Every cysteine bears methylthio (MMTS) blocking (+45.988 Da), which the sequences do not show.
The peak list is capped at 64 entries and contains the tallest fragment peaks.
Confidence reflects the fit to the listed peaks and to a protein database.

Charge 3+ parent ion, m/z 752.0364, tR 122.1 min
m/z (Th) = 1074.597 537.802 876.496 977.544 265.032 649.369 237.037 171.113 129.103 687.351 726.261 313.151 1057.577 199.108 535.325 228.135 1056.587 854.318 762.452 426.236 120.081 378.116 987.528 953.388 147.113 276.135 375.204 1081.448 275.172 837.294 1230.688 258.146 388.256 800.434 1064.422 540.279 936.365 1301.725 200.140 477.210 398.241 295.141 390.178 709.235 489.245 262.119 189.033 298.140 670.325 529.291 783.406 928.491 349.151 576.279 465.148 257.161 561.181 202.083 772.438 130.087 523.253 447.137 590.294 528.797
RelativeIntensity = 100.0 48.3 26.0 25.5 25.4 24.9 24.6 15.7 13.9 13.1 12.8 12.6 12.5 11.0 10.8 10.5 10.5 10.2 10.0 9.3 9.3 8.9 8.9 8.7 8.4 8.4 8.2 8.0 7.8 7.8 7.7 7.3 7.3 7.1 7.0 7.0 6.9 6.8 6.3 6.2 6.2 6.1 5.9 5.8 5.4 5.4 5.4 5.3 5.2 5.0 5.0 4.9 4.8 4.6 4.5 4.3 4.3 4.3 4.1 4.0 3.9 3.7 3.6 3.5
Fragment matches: 147.113 y_1 +K; 275.172 y_2 +Q; 388.256 y_3 +L; 535.325 y_4 +F; 649.369 y_5 +N; 762.452 y_6 +I; 876.496 y_7 +N; 977.544 y_8 +T; 1074.597 y_9 +P; 537.802 y_9²⁺; 1230.688 y_11 +GV; 1301.725 y_12 +A; 265.032 b_2 +DC; 378.116 b_3 +L; 465.148 b_4 +S; 726.261 b_6 +NF; 854.318 b_7 +Q; 953.388 b_8 +V; 1081.448 b_10 +AG; 129.103 y_1-H2O; 130.087 y_1-NH3; 257.161 y_2-H2O; 258.146 y_2-NH3; 1056.587 y_9-H2O; 1057.577 y_9-NH3; 528.797 y_9-H2O²⁺; 529.291 y_9-NH3²⁺; 447.137 b_4-H2O; 561.181 b_5-H2O; 709.235 b_6-NH3; 837.294 b_7-NH3; 936.365 b_8-NH3; 1064.422 b_10-NH3; 237.037 a_2; 171.113 internal-VA; 199.108 internal-PT; 200.140 internal-QV-CO; 202.083 internal-SN; 228.135 internal-QV; 262.119 internal-NF; 276.135 internal-FQ; 295.141 internal-PTN-H2O; 313.151 internal-PTN; 349.151 internal-SNF; 375.204 internal-FQV; 390.178 internal-NFQ; 426.236 internal-PTNI; 477.210 internal-SNFQ; 489.245 internal-NFQV; 540.279 internal-PTNIN; 687.351 internal-PTNINF; 120.081 Imm-F
ID: DCLSNFQVAGVPTNINFLQK - 99%
PTMs: only the fixed ones; Explained intensity: 91%; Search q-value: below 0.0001; Observed mass: 2253.087 Da

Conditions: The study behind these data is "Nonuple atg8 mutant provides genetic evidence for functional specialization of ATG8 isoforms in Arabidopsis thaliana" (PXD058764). Material from Arabidopsis thaliana was analysed. Sample conditions: strain: Col-0; material: seedlings, 7-day-old; extract: streptavidin pull-down of biotinylated proteins, on-bead trypsin digest. Proteolysis: trypsin. Mass spectrometer Orbitrap Exploris 480, fragmentation HCD.